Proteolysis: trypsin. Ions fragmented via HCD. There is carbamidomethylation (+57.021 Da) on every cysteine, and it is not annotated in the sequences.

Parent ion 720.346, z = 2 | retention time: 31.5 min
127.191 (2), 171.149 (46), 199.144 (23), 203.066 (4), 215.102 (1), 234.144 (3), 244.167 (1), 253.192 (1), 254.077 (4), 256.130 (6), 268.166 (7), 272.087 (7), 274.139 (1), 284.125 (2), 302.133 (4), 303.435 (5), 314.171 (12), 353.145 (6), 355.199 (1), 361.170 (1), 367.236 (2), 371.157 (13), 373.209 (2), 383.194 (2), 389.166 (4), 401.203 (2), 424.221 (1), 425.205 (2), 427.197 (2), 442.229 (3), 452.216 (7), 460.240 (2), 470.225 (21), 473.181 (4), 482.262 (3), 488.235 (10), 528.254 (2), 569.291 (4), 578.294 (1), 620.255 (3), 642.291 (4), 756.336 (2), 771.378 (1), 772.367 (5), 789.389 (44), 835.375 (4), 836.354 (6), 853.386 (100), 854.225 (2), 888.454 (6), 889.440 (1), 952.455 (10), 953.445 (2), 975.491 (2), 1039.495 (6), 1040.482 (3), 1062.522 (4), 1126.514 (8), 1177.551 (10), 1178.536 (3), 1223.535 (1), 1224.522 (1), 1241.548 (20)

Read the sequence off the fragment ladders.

The precursor, m/z 720.346 with charge state 2+, has neutral mass 1438.677 Da.

y series, reading in from the C-terminus, initial value water plus a proton (19.018):
y2 234.144: +215.126 = a gap that fits K + S (order open)
y? 642.291: +408.147 = a gap, not read here
y? 756.336: +114.045 = N
y? 853.386: +97.050 = P
y? 952.455: +99.069 = V
y? 1039.495: +87.040 = S
y? 1126.514: +87.019 = S
y? 1241.548: +115.034 = D
Delta (MH+ - last y): 198.14 = perhaps V + V

b ladder, starting at 1.007 for a proton, read from the N-terminus:
b2 199.144: +198.137 = perhaps V + V
b3 314.171: +115.027 = D
b4 401.203: +87.032 = S
b5 488.235: +87.032 = S

The steps fix <gap 198.137>DSSVPN<gap 408.147><gap 215.126>, where a mass stands for residues that they leave open.

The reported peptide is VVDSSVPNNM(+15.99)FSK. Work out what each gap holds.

198.137: VV, 198.137 by calculation
408.147: NM(+15.99)F, 408.147 by calculation
215.126: SK, 215.127 by calculation
Peptide mass: 1438.676 Da (calculated).

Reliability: 99%
Annotated peaks: y2 234.144 | y5 642.291 | y6 756.336 | y7 853.386 | y7^2 427.197 | y8 952.455 | y9 1039.495 | y10 1126.514 | y11 1241.548 | b2 199.144 | b3 314.171 | b4 401.203 | b5 488.235 | y5-CH4SO 578.294 | y7-CH4SO 789.389 | y7-H2O 835.375 | y7-NH3 836.354 | y8-CH4SO 888.454 | y9-CH4SO 975.491 | y10-CH4SO 1062.522 | y11-CH4SO 1177.551 | y11-H2O 1223.535 | y11-NH3 1224.522 | b4-H2O 383.194 | b5-H2O 470.225 | b6-H2O 569.291 | a2 171.149 | a4 373.209 | a5 460.240 | internal DS 203.066 | internal VD 215.102 | internal SSV-H2O 256.130 | internal SSV 274.139 | internal VDS-H2O 284.125 | internal VDS 302.133 | internal VDSS 389.166 | internal PNNM(+15.99) 473.181